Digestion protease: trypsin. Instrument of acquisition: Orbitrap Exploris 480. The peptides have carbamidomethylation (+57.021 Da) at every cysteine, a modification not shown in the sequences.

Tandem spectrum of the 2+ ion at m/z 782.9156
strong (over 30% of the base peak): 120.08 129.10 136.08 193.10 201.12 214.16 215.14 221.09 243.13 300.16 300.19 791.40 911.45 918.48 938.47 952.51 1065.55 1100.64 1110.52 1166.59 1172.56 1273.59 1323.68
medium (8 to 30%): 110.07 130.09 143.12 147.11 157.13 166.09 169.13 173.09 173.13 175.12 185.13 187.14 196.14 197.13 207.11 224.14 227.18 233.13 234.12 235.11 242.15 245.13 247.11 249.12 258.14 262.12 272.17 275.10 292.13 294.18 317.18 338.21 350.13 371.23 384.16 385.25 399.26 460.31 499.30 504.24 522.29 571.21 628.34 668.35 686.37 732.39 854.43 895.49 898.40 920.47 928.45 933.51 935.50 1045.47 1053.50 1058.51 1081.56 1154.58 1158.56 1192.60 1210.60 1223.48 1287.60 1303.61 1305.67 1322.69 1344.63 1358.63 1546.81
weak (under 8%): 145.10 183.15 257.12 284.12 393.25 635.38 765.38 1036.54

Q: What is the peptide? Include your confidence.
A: QIIEEGPYLEVFK (99%)

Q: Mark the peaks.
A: 120.08 (F immonium), 129.10 (y1-H2O), 130.09 (y1-NH3), 136.08 (Y immonium), 147.11 (y1), 214.16 (a2), 224.14 (b2-H2O), 242.15 (b2), 284.12 (int. EGP), 294.18 (y2), 338.21 (b3-NH3), 393.25 (y3), 522.29 (y4), 635.38 (y5), 895.49 (y7), 952.51 (y8), 1081.56 (y9), 1154.58 (b10-H2O), 1192.60 (y10-H2O), 1210.60 (y10), 1305.67 (y11-H2O), 1323.68 (y11)

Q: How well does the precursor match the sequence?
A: Since the calculated m/z is 782.9165, the error works out to -1.2 ppm.

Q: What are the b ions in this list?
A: b2.

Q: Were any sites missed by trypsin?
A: The peptide contains none.

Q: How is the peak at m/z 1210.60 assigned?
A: The ion observed at m/z 1210.60 is y10. It represents the last 10 residues (EEGPYLEVFK), charge 1+.